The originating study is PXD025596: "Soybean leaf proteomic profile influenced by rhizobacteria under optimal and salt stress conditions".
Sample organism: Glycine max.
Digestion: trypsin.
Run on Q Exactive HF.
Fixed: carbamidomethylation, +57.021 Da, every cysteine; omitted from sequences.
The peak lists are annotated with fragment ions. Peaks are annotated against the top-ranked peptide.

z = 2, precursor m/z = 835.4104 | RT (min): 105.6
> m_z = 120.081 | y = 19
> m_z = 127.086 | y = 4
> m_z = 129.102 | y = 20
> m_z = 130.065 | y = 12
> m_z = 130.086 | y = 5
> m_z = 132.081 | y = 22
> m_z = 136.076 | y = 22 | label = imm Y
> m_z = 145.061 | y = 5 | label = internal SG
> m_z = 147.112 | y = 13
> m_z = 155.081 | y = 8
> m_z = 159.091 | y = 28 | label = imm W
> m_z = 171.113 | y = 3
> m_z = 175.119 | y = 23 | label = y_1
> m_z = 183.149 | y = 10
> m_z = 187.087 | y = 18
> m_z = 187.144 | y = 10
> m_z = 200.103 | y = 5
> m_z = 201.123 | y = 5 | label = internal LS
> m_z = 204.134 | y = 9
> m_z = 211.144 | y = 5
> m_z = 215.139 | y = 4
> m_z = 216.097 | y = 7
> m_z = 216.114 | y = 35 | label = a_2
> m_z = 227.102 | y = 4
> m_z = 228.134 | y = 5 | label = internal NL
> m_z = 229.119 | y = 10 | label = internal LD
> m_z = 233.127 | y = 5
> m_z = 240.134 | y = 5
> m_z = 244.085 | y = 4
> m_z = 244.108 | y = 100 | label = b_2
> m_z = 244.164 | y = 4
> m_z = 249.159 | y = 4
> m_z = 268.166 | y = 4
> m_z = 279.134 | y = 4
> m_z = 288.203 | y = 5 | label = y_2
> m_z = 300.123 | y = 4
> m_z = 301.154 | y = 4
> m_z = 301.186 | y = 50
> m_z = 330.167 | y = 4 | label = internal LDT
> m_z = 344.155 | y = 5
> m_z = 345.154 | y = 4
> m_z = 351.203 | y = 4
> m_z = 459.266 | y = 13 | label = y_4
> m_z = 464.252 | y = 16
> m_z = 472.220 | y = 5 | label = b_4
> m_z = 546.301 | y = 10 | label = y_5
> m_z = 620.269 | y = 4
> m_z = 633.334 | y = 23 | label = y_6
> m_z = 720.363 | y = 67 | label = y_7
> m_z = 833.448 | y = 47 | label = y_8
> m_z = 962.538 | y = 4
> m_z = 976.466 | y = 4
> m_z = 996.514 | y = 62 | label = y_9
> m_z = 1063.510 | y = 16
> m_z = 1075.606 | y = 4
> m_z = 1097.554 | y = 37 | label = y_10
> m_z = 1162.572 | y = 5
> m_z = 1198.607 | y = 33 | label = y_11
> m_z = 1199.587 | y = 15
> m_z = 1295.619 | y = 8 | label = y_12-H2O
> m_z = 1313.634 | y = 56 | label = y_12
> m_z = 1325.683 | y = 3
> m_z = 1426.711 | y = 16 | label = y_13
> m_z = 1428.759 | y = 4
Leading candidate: GWLDTTYLSSSGNLR
Certainty: very strong, 99%
Modified residues: none | Formula: C73H112N20O25 | Monoisotopic mass: 1668.8107 Da | Mass error: -2.7 ppm | Share of listed intensity explained: 64% | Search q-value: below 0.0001 | Precursor neutral mass: 1668.806 Da